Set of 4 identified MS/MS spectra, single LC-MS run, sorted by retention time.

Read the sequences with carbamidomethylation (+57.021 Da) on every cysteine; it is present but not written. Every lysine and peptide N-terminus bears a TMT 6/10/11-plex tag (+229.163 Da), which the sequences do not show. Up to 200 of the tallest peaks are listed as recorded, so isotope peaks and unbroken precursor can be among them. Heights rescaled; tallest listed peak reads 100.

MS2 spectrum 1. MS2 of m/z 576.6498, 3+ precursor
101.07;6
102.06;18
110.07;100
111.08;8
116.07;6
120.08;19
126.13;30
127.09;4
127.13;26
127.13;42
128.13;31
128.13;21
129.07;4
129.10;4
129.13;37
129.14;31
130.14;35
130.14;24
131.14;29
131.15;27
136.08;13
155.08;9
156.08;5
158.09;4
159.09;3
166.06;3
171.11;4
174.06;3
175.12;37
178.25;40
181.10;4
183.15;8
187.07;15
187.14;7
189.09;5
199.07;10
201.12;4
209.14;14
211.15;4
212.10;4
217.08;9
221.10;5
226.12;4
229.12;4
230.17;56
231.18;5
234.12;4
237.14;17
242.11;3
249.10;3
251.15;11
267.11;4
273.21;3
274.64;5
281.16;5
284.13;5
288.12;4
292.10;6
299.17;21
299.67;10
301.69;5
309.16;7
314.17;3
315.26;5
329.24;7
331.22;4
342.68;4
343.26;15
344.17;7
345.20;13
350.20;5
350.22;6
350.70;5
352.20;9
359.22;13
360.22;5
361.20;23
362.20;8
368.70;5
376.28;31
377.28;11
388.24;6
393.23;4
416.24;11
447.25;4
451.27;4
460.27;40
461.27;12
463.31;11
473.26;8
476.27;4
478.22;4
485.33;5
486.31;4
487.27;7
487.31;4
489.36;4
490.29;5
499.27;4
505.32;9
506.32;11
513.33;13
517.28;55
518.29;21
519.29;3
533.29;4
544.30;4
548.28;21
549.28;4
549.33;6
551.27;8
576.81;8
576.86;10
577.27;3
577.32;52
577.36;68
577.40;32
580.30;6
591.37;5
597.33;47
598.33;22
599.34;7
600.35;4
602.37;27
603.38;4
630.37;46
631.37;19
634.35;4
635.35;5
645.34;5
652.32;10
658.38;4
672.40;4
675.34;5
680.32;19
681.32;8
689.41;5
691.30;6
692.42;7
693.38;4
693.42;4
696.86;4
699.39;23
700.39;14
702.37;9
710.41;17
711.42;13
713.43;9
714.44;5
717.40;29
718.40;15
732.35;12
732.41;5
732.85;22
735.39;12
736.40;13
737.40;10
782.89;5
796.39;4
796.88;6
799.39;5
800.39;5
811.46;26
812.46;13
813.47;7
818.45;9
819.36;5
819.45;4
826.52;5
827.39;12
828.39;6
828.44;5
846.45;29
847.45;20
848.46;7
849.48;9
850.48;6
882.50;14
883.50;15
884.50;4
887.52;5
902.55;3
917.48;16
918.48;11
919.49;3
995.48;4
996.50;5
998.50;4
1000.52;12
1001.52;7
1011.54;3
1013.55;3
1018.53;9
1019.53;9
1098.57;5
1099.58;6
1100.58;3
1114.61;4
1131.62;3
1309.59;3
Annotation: 175.12 y1 | 361.20 y2 | 597.33 y4 | 299.17 y4^2 | 710.41 y5 | 811.46 y6 | 882.50 y7 | 1011.54 y8 | 1098.57 y9 | 359.22 b1 | 460.27 b2 | 517.28 b3 | 630.37 b4 | 717.40 b5 | 846.45 b6 | 917.48 b7 | 1018.53 b8 | 1131.62 b9 | 158.09 y1-17 | 344.17 y2-17 | 580.30 y4-17 | 693.38 y5-17 | 499.27 b3-18 | 699.39 b5-18 | 828.44 b6-18 | 1000.52 b8-18 | 331.22 a1 | 602.37 a4 | 689.41 a5 | 818.45 a6 | 171.11 int. GL | 189.09 int. SE-28 | 199.07 int. SE-18 | 201.12 int. LS | 209.14 int. HV-28 | 217.08 int. SE | 237.14 int. HV | 251.15 int. LH | 288.12 int. SEA | 350.22 int. LHV | 352.20 int. TLH | 451.27 int. TLHV | 102.06 immonium E | 110.07 immonium H | 159.09 immonium W | 230.17 whole tag | 126.13 reporter | 127.13 reporter | 127.13 reporter | 128.13 reporter | 128.13 reporter | 129.13 reporter | 129.14 reporter | 130.14 reporter | 130.14 reporter | 131.14 reporter | 131.15 reporter | 111.08 immonium H+i | 231.18 whole tag+i | 299.67 y4^2+i | 360.22 b1+i | 362.20 y2+i | 461.27 b2+i | 518.29 b3+i | 519.29 b3+2i | 598.33 y4+i | 599.34 y4+2i | 603.38 a4+i | 631.37 b4+i | 700.39 b5-18+i | 711.42 y5+i | 718.40 b5+i | 812.46 y6+i | 813.47 y6+2i | 819.45 a6+i | 847.45 b6+i | 848.46 b6+2i | 918.48 b7+i | 919.49 b7+2i | 1001.52 b8-18+i | 1019.53 b8+i | 1099.58 y9+i | 1100.58 y9+2i
What it could be: {"ETGLSEATLHVWR": "secure"}
Bonds covered: 11 of 12
Taxon: Desulfitobacterium hafniense

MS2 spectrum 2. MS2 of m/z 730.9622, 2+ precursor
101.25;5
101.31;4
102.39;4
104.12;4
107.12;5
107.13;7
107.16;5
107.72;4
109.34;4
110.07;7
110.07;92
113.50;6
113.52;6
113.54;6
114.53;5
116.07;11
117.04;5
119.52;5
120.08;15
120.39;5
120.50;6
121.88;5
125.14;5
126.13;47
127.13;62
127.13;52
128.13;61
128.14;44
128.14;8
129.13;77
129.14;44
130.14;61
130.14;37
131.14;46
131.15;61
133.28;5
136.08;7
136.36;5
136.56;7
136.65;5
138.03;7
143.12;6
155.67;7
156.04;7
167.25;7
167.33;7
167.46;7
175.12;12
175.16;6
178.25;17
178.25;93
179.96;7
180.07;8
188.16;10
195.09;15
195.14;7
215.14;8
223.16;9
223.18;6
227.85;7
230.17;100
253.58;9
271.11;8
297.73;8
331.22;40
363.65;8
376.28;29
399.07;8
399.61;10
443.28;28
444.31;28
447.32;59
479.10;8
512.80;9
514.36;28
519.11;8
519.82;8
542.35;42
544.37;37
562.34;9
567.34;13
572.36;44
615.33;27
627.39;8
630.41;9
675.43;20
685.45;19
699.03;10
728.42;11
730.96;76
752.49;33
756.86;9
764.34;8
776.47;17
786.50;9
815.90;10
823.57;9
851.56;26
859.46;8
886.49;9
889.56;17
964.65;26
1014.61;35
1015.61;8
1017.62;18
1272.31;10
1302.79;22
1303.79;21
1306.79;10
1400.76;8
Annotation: 376.28 y1 | 447.32 y2 | 562.34 y3 | 675.43 y4 | 776.47 y5 | 889.56 y6 | 1017.62 y7 | 331.22 b1 | 444.31 b2 | 572.36 b3 | 685.45 b4 | 786.50 b5 | 1014.61 b7 | 544.37 a3 | 730.96 p^2 | 230.17 whole tag | 126.13 reporter | 127.13 reporter | 127.13 reporter | 128.13 reporter | 128.14 reporter | 128.14 reporter | 129.13 reporter | 129.14 reporter | 130.14 reporter | 130.14 reporter | 131.14 reporter | 131.15 reporter | 1015.61 b7+i
What it could be: {"TLQLTLDAK": "secure"}
Bonds covered: 8 of 8
Taxon: Desulfitobacterium hafniense

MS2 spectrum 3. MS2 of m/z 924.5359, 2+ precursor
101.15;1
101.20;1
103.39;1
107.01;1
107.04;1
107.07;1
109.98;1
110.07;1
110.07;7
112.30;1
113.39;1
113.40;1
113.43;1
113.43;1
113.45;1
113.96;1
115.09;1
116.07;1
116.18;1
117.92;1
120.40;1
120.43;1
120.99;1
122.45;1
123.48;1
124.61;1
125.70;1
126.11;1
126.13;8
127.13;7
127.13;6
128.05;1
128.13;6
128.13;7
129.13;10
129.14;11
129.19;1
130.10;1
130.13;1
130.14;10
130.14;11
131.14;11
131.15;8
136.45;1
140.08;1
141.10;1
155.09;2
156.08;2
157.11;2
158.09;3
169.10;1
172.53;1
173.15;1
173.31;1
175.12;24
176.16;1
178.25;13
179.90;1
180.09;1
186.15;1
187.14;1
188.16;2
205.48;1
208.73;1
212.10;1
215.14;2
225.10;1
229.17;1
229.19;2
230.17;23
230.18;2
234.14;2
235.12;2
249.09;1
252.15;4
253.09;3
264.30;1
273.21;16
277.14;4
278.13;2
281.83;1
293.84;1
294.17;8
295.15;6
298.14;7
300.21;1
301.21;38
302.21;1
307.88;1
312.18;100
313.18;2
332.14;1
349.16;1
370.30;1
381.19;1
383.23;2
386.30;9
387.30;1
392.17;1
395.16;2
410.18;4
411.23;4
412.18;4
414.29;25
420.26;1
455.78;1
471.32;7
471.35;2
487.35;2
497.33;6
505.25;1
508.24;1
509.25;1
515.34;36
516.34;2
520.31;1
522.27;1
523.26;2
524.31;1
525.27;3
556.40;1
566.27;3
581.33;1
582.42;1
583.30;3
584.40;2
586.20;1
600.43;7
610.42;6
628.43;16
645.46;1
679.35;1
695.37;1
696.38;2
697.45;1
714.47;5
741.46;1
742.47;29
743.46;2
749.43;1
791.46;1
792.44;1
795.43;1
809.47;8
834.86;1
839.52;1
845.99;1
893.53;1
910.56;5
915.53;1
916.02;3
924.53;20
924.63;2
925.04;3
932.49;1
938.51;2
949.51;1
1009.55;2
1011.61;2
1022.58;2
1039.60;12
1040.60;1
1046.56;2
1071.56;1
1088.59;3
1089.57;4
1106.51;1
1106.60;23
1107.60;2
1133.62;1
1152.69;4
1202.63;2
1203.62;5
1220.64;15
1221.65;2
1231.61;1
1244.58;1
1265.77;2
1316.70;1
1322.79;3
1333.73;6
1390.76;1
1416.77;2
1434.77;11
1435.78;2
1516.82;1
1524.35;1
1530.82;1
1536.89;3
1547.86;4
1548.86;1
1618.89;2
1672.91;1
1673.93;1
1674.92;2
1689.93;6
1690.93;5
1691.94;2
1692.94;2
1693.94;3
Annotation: 175.12 y1 | 312.18 y2 | 583.30 y5 | 696.38 y6 | 809.47 y7 | 938.51 y8 | 1009.55 y9 | 1106.60 y10 | 1220.64 y11 | 1333.73 y12 | 1434.77 y13 | 1547.86 y14 | 301.21 b1 | 414.29 b2 | 515.34 b3 | 628.43 b4 | 742.47 b5 | 839.52 b6 | 910.56 b7 | 1039.60 b8 | 1152.69 b9 | 1265.77 b10 | 1322.79 b11 | 1536.89 b13 | 157.11 y1-18 | 158.09 y1-17 | 294.17 y2-18 | 295.15 y2-17 | 410.18 y3-17 | 566.27 y5-17 | 679.35 y6-17 | 791.46 y7-18 | 792.44 y7-17 | 1088.59 y10-18 | 1089.57 y10-17 | 1202.63 y11-18 | 1203.62 y11-17 | 1316.70 y12-17 | 1416.77 y13-18 | 1530.82 y14-17 | 497.33 b3-18 | 610.42 b4-18 | 893.53 b7-17 | 1022.58 b8-17 | 273.21 a1 | 386.30 a2 | 487.35 a3 | 600.43 a4 | 714.47 a5 | 1011.61 a8 | 915.53 p-18^2 | 916.02 p-17^2 | 924.53 p^2 | 141.10 int. PA-28 | 169.10 int. PA | 187.14 int. IT-28 | 212.10 int. NP | 215.14 int. IT | 225.10 int. DH-28 | 253.09 int. DH | 298.14 int. PAE | 411.23 int. PAEI | 412.18 int. NPAE | 524.31 int. PAEIL | 581.33 int. PAEILG | 110.07 immonium H | 230.17 whole tag | 126.13 reporter | 127.13 reporter | 127.13 reporter | 128.13 reporter | 128.13 reporter | 129.13 reporter | 129.14 reporter | 130.13 reporter | 130.14 reporter | 130.14 reporter | 131.14 reporter | 131.15 reporter | 302.21 b1+i | 313.18 y2+i | 387.30 a2+i | 516.34 b3+i | 925.04 p^2+i | 1040.60 b8+i | 1107.60 y10+i | 1221.65 y11+i | 1435.78 y13+i | 1548.86 y14+i
What it could be: {"AITINPAEILGVDHR": "secure"}
Bonds covered: 13 of 14
Taxon: Desulfitobacterium hafniense

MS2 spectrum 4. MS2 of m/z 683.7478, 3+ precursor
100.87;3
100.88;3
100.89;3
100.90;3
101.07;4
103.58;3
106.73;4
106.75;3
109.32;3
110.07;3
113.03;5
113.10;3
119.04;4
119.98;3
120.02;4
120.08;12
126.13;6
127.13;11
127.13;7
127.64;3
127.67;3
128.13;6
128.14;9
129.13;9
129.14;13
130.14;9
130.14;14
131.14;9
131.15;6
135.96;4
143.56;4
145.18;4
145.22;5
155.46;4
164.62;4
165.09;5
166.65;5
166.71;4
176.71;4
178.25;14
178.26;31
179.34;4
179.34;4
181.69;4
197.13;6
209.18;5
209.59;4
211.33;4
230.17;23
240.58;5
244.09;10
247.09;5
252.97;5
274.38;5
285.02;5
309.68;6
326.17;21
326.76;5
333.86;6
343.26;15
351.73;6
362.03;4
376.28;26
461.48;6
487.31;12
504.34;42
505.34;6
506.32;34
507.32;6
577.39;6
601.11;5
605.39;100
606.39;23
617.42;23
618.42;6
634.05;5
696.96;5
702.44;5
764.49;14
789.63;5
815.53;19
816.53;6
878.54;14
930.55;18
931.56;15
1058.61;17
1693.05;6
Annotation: 376.28 y1 | 504.34 y2 | 617.42 y3 | 764.49 y4 | 878.54 y5 | 343.26 b1 | 506.32 b2 | 605.39 b3 | 702.44 b4 | 815.53 b5 | 930.55 b6 | 1058.61 b7 | 487.31 y2-17 | 577.39 a3 | 197.13 int. VP | 244.09 int. DQ | 326.17 int. PLD | 101.07 immonium Q | 120.08 immonium F | 230.17 whole tag | 126.13 reporter | 127.13 reporter | 127.13 reporter | 128.13 reporter | 128.14 reporter | 129.13 reporter | 129.14 reporter | 130.14 reporter | 130.14 reporter | 131.14 reporter | 131.15 reporter | 505.34 y2+i | 507.32 b2+i | 606.39 b3+i | 618.42 y3+i | 816.53 b5+i | 931.56 b6+i
What it could be: {"LYVPLDQLNFLQK": "secure"}
Bonds covered: 12 of 12
Taxon: Desulfitobacterium hafniense

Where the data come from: Organism of origin: Desulfitobacterium hafniense DCB-2. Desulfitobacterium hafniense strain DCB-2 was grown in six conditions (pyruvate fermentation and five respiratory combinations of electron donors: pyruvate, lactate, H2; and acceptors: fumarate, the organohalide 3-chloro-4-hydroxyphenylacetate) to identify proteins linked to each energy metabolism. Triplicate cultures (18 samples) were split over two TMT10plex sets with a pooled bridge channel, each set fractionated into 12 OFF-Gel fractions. Sample conditions: strain: DCB-2; material: cells; extract: OFF-Gel peptide fraction; fraction: 05. Protein digestion was performed with trypsin. How were the spectra acquired? On Orbitrap Fusion Lumos, using HCD.